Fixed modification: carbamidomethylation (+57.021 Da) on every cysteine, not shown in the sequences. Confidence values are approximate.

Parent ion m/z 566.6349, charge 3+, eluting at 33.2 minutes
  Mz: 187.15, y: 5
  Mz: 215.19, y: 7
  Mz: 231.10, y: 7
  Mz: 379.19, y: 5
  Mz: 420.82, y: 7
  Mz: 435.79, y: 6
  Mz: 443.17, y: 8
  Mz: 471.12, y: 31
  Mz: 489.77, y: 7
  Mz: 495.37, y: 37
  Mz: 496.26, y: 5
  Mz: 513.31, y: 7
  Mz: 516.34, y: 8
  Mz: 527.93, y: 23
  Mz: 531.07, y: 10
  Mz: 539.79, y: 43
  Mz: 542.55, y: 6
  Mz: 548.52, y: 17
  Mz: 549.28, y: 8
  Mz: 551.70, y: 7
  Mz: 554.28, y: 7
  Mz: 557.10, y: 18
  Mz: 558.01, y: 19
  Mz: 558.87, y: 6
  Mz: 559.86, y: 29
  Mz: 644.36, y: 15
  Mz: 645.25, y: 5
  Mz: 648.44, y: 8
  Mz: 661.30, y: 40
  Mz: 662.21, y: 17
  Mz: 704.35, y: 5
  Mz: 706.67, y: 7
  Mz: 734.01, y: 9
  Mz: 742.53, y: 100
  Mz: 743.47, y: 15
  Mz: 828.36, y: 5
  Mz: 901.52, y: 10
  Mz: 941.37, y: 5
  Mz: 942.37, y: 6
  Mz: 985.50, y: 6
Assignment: DVPCNEILIQINAAK - probable, 90%
Elemental formula: C73H124N20O24S; Matched intensity: 41%; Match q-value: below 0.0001; Observed mass: 1696.883 Da
Fragment annotation: a2+ at 187.15, b2+ at 215.19, y7++ at 379.19, y8++ at 435.79, b8++ at 471.12, y5+ at 516.34, b9++ at 527.93, y10++ at 557.10, y6+ at 644.36, y6+ isotope at 645.25, b11++ at 648.44, y13++ at 742.53, b7+ at 828.36, b8+ at 941.37

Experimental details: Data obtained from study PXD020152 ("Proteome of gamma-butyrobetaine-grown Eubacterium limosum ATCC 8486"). The sample originates from Eubacterium limosum. The sample: strain: ATCC 8486; genome: CP019962.1; material: cells; treatment: gamma-butyrobetaine as growth substrate; dose: 50 mM; medium: defined anaerobic low salt medium. Digestion: trypsin. For these measurements the instrument was Orbitrap Fusion. Fragment masses are of low resolution, good to about 0.5 m/z.